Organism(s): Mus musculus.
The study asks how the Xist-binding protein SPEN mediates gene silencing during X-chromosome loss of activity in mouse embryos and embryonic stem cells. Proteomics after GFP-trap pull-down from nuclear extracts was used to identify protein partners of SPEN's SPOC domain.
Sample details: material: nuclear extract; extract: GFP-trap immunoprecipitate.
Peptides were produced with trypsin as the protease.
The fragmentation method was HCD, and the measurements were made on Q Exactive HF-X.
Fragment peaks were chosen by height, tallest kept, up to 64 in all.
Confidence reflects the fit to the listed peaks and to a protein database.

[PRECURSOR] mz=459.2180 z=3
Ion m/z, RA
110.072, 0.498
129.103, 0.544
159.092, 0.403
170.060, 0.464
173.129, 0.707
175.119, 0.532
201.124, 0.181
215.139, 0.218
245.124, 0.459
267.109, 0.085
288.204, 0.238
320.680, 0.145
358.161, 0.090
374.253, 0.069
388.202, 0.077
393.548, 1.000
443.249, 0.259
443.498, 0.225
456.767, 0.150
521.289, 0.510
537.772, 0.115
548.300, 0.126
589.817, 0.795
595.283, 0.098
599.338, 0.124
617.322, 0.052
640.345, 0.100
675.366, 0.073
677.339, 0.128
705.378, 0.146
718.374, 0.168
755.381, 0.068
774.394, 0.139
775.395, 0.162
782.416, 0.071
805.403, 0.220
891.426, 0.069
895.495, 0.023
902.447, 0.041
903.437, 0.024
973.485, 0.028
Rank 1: WDTAFDHEKAR, 0.99
Calculated mass: 1374.6317 Da
Precursor mass error: +0.4 ppm
Backbone bonds with an ion: 8 of 10
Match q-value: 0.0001
Organism: Mus musculus
Residues the ladder does not order: H7-E8, K9-A10
Peaks accounted for: [(175.119, "y1"), (110.072, "immonium H"), (159.092, "immonium W"), (320.680, "y5(2+)"), (537.772, "y9(2+)"), (640.345, "y5"), (595.283, "y10(2+)"), (374.253, "y3"), (755.381, "y6"), (902.447, "y7"), (973.485, "y8")]